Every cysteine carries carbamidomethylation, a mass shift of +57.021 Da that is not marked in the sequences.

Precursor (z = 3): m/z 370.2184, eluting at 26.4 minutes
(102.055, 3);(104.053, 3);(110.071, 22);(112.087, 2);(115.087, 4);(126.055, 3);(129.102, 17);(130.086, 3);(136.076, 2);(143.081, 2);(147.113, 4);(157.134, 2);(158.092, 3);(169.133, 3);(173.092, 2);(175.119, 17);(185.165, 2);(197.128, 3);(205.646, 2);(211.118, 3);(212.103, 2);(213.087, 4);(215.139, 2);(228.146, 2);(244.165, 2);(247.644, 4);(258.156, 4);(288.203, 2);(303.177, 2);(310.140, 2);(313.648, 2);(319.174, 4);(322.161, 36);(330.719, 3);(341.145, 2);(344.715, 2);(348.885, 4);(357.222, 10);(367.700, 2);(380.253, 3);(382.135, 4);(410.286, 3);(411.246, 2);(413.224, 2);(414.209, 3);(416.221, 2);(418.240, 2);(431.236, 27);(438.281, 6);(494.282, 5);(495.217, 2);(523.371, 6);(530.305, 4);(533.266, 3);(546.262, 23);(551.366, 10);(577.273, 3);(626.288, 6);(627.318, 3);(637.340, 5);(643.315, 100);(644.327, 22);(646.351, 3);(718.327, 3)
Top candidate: ARPLLHVM[Oxidation]R (very likely, 95%)
Backbone bonds with an ion: 5 of 8 | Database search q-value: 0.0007 | Protein match: Brefeldin A-inhibited guanine nucleotide-exchange protein 3 (ARFGEF3, Q5TH69) | Organism: Homo sapiens | Order not fixed by the main ion series: A1-R2, P3-L4, V7-M8
Matched peaks:
104.053: imm(M)
110.071: imm(H)
112.087: imm(R-NH3)
158.092: y1-NH3
175.119: y1
211.118: y3^2
228.146: b2
258.156: y2-CH4SO
344.715: b6^2
348.885: precursor-CH4SO^3
357.222: y3-CH4SO
410.286: a4
438.281: b4
494.282: y4-CH4SO
523.371: a5
551.366: b5

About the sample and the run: Taxon: Homo sapiens. The proteins were cleaved with trypsin. Instrument: Q Exactive Plus; fragmentation: HCD.